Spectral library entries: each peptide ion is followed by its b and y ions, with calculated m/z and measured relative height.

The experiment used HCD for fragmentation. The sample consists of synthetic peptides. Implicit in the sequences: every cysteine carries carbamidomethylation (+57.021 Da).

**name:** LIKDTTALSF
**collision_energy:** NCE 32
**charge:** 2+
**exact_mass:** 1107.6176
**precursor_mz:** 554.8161
m/e INTENSITY Ion
166.086 999 y1
227.175 70 b2
253.118 809 y2
366.202 20 y3
372.219 20 b7++
470.297 60 b4
672.393 50 b6
743.430 370 b7
856.514 150 b8
882.457 140 y8
943.546 50 b9

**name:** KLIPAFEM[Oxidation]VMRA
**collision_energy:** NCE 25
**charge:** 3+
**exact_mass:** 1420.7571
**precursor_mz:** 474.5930
m/e INTENSITY Ion
238.636 50 y4++
242.186 60 b2
246.156 160 y2
312.154 220 y5++
335.718 20 b6++
355.270 809 b3
376.675 160 y6++
377.197 589 y3
400.239 50 b7++
450.209 180 y7++
452.323 60 b4
473.757 100 b8++
476.265 649 y4
485.728 20 y8++
523.360 809 b5
534.254 999 y9++
590.796 60 y10++
623.300 639 y5
666.862 20 b11++
670.429 430 b6
752.343 290 y6
799.471 190 b7
899.411 60 y7
946.507 90 b8
970.448 20 y8
1045.575 20 b9

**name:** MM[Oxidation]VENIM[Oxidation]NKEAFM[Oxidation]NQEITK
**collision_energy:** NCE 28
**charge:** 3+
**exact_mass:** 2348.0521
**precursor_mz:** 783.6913
m/e INTENSITY Ion
147.113 210 y1
248.160 315 y2
279.083 815 b2
361.245 158 y3
378.152 237 b3
490.287 158 y4
507.194 131 b4
621.237 105 b5
677.837 105 y11++
732.389 131 y6
734.859 105 y12++
808.376 315 y13++
864.918 237 y14++
879.424 158 y7
921.940 315 y15++
986.461 683 y16++
1026.492 210 y8
1035.995 999 y17++
1097.530 210 y9
1109.513 131 y18++
1226.572 158 y10

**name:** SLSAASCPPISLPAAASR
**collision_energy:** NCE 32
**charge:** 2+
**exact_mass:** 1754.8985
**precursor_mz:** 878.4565
m/e INTENSITY Ion
175.119 60 y1
201.123 80 b2
262.151 30 y2
288.155 30 b3
333.188 40 y3
359.193 30 b4
430.230 40 b5
491.788 30 y10++
517.262 30 b6
540.314 320 y11++
572.315 270 y6
677.292 20 b7
685.399 40 y7
772.431 160 y8
885.515 20 y9
982.568 160 y10
1079.621 999 y11
1239.651 140 y12
1326.683 190 y13
1397.721 60 y14

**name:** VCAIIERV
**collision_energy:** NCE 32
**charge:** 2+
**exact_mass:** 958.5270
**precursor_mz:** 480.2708
m/e INTENSITY Ion
118.086 10 y1
260.106 230 b2
274.187 70 y2
331.143 120 b3
403.230 100 y3
421.731 30 b7++
430.737 50 y7++
516.314 360 y4
629.398 430 y5
700.435 999 y6
860.466 330 y7

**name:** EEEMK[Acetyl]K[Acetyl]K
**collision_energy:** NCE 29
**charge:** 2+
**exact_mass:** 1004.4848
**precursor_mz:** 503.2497
m/e INTENSITY Ion
147.113 340 y1
259.092 140 b2
309.686 150 y4++
317.218 809 y2
374.207 50 y5++
388.135 40 b3
487.324 999 y3
618.364 669 y4
747.407 579 y5
876.450 50 y6

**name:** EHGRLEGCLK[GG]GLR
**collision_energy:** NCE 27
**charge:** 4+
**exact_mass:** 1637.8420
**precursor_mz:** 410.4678
m/e INTENSITY Ion
175.119 130 y1
267.109 90 b2
288.203 80 y2
294.185 30 y4++
345.224 999 y3
387.213 30 y9+++
430.742 20 y6++
439.247 110 y10+++
458.254 40 y11+++
470.209 160 b8++
503.940 50 y12+++
526.751 140 b9++
587.362 100 y4
658.367 40 y10++
939.410 40 b8

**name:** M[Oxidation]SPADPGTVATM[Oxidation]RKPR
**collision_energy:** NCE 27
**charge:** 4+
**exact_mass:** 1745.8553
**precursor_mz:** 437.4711
m/e INTENSITY Ion
175.119 35 y1
186.127 23 y4+++
235.075 418 b2
272.172 23 y2
325.524 93 y8+++
332.127 35 b3
359.206 58 y9+++
400.267 23 y3
402.729 139 y6++
403.165 139 b4
410.564 662 y11+++
438.248 999 y7++
448.907 23 y12+++
487.782 743 y8++
504.937 383 y14+++
518.192 685 b5
533.947 23 y15+++
538.306 685 y9++
566.816 662 y10++
615.343 441 y11++
672.266 128 b7
672.856 105 y12++
708.375 70 y13++
773.313 58 b8

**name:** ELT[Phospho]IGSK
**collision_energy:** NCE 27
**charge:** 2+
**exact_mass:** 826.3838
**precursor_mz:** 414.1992
m/e INTENSITY Ion
147.113 100 y1
202.629 10 y4++
234.145 90 y2
243.134 20 b2
291.166 999 y3
404.250 170 y4
585.264 30 y5